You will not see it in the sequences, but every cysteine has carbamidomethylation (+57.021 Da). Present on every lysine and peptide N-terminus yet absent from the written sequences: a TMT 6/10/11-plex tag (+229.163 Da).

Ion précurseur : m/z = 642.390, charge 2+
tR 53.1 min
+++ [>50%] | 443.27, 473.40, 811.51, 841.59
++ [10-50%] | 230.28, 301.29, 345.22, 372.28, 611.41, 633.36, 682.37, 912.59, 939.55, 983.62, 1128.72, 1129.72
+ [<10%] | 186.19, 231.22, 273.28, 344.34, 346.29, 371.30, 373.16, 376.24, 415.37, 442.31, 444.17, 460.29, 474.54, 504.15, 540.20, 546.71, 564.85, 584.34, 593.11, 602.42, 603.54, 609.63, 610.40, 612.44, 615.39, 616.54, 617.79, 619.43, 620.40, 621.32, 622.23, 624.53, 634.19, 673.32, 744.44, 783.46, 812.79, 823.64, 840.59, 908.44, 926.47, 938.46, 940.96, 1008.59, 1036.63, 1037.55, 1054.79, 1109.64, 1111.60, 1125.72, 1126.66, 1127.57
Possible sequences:
1) AAAPAAEPK [secure, 99%]
Mods: only the fixed ones; Chemical formula: C52[13C]8H100N12[15N]2O16; Matched intensity: 73%; Backbone bonds with an ion: 8 of 8; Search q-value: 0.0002; Source protein: Nucleolar GTP-binding protein 2 (PAPYR_4925, A0ABQ8UL22); Position in protein: 662-670; Measured neutral mass: 1282.765 Da
Fragment assignments:
- 473.40: y(2)+
- 841.59: y(6)+
- 443.27: b(3)+
- 811.51: b(7)+
- 372.28: b(2)+
- 912.59: y(7)+
- 633.36: parent-H2O++
- 983.62: y(8)+
- 301.29: b(1)+
- 611.41: b(5)+
- 682.37: b(6)+
- 415.37: a(3)+
- 602.42: y(3)+
- 273.28: a(1)+
- 673.32: y(4)+
- 344.34: a(2)+
- 444.17: b(3)+ 13C
- 783.46: a(7)+
- 744.44: y(5)+
- 376.24: y(1)+
- 584.34: y(3)-H2O+
- 474.54: y(2)+ 13C
- 823.64: y(6)-H2O+
- 612.44: b(5)+ 13C
- 603.54: y(3)+ 13C
- 373.16: b(2)+ 13C

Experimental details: Sample: Paratrimastix pyriformis. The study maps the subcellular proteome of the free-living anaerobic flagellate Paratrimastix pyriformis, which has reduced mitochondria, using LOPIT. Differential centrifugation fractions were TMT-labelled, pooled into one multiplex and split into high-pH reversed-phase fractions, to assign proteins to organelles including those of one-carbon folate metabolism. Sample details: material: cells; tmt channels: differential centrifugation subcellular fractions (LOPIT). Cleavage enzyme: trypsin. Fragment spectra were generated by CID and measured on Orbitrap Fusion. Fragment m/z values are accurate only to about 0.5.